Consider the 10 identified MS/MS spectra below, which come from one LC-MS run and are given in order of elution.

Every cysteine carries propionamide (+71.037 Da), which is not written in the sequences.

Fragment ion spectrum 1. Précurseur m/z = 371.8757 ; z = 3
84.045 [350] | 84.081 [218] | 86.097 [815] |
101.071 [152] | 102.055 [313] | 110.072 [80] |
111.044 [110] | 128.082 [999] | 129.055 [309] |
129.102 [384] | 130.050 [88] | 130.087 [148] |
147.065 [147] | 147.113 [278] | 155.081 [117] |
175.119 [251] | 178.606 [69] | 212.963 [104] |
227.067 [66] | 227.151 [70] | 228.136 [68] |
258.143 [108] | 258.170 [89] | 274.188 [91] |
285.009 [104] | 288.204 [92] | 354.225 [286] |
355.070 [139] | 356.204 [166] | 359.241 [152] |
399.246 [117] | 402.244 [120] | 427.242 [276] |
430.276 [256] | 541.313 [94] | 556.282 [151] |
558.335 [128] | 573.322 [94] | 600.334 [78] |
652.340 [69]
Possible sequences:
1. RAQAEQAALR (99%)
Peak labels: 84.045 immonium E-H2O; 86.097 immonium L/I; 101.071 immonium Q; 102.055 immonium E; 175.119 y1; 178.606 b3^2+; 288.204 y2; 356.204 b3; 359.241 y3; 399.246 a4; 427.242 b4; 430.276 y4; 541.313 y5-NH3; 556.282 b5; 558.335 y5

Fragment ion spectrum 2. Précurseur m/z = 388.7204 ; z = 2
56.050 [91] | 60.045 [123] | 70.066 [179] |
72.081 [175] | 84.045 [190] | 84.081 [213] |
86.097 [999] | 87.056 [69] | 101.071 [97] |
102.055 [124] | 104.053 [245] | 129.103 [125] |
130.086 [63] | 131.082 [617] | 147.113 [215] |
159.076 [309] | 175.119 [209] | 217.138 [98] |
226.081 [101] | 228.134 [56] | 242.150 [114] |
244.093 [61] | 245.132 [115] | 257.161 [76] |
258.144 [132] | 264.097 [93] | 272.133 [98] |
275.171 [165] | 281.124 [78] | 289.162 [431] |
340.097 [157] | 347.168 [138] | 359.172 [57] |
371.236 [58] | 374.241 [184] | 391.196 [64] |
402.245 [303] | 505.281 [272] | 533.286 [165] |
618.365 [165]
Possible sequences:
1. SAIMVQK (99%)
Peak labels: 60.045 a1; 72.081 immonium V; 84.045 immonium Q-NH3; 84.081 immonium K-NH3; 86.097 immonium L/I; 101.071 immonium Q; 104.053 immonium M; 129.103 y1-H2O; 130.086 y1-NH3; 131.082 a2; 147.113 y1; 159.076 b2; 217.138 internal-IM-CO; 228.134 internal-VQ; 245.132 internal-IM; 257.161 y2-H2O; 258.144 y2-NH3; 275.171 y2; 374.241 y3; 505.281 y4; 618.365 y5

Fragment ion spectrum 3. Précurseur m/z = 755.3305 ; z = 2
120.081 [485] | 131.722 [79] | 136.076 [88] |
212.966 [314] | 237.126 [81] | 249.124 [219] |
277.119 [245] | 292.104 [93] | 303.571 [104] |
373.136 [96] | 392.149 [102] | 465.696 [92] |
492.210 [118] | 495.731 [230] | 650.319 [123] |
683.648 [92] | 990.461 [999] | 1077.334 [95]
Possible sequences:
1. FEDGAPAGDCLSEK (90%)
Peak labels: 120.081 immonium F; 249.124 a2; 277.119 b2; 373.136 internal-EDGA; 392.149 b3; 495.731 y9^2+; 650.319 y5; 990.461 y9

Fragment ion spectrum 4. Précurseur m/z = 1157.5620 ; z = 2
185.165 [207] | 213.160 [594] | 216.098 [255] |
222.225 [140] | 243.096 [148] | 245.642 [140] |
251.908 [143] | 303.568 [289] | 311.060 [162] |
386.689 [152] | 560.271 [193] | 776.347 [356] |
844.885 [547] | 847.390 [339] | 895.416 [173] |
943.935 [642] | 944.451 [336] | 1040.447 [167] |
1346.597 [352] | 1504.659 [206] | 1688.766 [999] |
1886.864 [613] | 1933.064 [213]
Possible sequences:
1. VLSQPTPSSAGEAELATDQQER (90%)
Peak labels: 185.165 a2; 213.160 b2; 216.098 internal-SQ; 560.271 y4; 776.347 y6; 844.885 y16^2+; 847.390 y7; 895.416 y17^2+; 943.935 y18^2+; 1346.597 y12; 1504.659 y14; 1688.766 y16; 1886.864 y18

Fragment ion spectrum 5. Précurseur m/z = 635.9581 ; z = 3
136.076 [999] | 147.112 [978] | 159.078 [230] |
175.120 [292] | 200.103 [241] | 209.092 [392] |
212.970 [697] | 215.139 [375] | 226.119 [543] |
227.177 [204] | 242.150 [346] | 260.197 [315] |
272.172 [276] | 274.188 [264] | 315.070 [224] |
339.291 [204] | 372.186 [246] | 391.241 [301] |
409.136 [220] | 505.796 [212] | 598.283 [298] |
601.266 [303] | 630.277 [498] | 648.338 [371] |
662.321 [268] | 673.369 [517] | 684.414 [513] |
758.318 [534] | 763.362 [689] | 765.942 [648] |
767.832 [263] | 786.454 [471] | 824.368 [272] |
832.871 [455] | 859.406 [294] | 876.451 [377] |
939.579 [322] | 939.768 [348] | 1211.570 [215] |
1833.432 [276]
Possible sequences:
1. NKEDQYDHLDAADMLK (90%)
Peak labels: 136.076 immonium Y; 147.112 y1; 226.119 b2-NH3; 260.197 y2; 372.186 b3; 391.241 y3; 630.277 parent-NH3^3+; 648.338 y6; 758.318 b13^2+; 763.362 y7; 767.832 y13^2+; 859.406 y8-NH3; 876.451 y8

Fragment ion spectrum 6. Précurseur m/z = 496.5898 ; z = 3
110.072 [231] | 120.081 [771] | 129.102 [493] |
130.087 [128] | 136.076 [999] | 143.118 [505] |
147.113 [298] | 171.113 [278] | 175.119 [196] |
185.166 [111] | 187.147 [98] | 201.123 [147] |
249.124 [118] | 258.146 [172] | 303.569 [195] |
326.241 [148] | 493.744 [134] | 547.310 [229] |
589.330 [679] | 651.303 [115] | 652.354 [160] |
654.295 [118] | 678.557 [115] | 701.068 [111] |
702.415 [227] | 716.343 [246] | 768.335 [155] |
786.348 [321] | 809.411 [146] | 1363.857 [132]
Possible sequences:
1. KEMFSYLSNQLK (90%)
Peak labels: 120.081 immonium F; 129.102 y1-H2O; 130.087 y1-NH3; 136.076 immonium Y; 147.113 y1; 201.123 internal-LS; 258.146 b2; 493.744 b8^2+; 589.330 y5; 702.415 y6; 768.335 b6-H2O; 786.348 b6

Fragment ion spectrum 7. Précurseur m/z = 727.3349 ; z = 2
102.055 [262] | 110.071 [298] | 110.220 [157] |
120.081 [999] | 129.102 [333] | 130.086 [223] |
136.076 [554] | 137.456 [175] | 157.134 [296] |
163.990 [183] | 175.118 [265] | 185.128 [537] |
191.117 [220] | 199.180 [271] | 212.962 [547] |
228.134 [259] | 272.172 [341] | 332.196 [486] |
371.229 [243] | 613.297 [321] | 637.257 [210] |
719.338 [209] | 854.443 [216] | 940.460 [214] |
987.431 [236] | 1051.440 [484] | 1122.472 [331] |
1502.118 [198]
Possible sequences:
1. ALFAGDLEEM[+15.9949]EGR (90%)
Peak labels: 102.055 immonium E; 120.081 immonium F; 157.134 a2; 175.118 y1; 185.128 b2; 332.196 b3; 637.257 y5; 987.431 y9-CH4SO; 1051.440 y9; 1122.472 y10

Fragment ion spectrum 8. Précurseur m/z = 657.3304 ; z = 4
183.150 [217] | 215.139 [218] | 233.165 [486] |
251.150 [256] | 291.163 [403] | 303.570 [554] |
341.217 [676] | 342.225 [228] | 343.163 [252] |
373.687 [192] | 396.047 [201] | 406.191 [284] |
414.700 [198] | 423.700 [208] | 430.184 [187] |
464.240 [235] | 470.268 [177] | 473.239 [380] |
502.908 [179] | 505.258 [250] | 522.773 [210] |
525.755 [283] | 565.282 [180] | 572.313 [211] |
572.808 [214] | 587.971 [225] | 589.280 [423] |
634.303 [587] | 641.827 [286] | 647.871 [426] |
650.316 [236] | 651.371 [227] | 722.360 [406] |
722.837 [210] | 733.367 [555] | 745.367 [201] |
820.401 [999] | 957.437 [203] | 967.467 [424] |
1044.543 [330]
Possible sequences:
1. LHDEIHTVVVSSSGPTFSVEVDGSK (99%)
Peak labels: 251.150 b2; 291.163 y3; 406.191 y4; 414.700 b7-H2O^2+; 423.700 b7^2+; 464.240 b8-H2O^2+; 473.239 b8^2+; 505.258 y5; 522.773 b9^2+; 525.755 y10-H2O^2+; 572.313 b10^2+; 634.303 y6; 722.360 b14-H2O^2+; 733.367 y7; 745.367 b6; 820.401 y8; 967.467 y9; 1044.543 b9

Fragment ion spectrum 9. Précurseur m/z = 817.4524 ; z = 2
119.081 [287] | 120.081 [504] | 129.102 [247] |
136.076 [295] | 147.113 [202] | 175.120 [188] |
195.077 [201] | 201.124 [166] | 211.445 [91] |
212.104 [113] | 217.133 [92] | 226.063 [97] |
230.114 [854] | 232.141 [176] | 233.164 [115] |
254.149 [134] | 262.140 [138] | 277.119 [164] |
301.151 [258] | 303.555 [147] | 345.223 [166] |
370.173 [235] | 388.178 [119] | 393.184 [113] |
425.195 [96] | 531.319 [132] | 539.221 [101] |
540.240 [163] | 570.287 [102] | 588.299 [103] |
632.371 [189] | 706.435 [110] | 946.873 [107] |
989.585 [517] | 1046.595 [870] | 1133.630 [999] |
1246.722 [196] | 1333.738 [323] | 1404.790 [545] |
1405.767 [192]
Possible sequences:
1. TQASLSGPFLTSVLGR (99%)
Peak labels: 120.081 immonium F; 175.120 y1; 201.124 internal-SL; 212.104 b2-H2O; 230.114 b2; 232.141 y2; 301.151 b3; 345.223 y3; 370.173 b4-H2O; 388.178 b4; 531.319 y5; 570.287 b6-H2O; 588.299 b6; 632.371 y6; 989.585 y9; 1046.595 y10; 1133.630 y11; 1246.722 y12; 1333.738 y13; 1404.790 y14

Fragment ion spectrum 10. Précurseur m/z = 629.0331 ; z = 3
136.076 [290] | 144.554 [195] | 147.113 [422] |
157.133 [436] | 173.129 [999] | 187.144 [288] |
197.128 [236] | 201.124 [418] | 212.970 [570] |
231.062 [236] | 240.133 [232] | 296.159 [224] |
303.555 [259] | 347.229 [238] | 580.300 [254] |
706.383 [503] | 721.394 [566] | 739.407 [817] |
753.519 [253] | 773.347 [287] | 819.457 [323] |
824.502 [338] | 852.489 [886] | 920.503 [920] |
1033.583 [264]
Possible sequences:
1. VRIPEGSILTLDMLTVK (90%)
Peak labels: 147.113 y1; 173.129 internal-SI-CO; 201.124 internal-SI; 347.229 y3; 706.383 y6; 721.394 b7-H2O; 739.407 b7; 819.457 y7; 852.489 b8; 920.503 y8; 1033.583 y9

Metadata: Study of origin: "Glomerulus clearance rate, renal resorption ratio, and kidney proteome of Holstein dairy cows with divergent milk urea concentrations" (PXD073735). The sample material stems from Bos taurus. Sample conditions: strain: German Holstein; material: kidney cortex and medulla; medium: total mixed ration, 15% crude protein. Digestion of the proteins employed trypsin. Spectra were acquired on Q Exactive HF.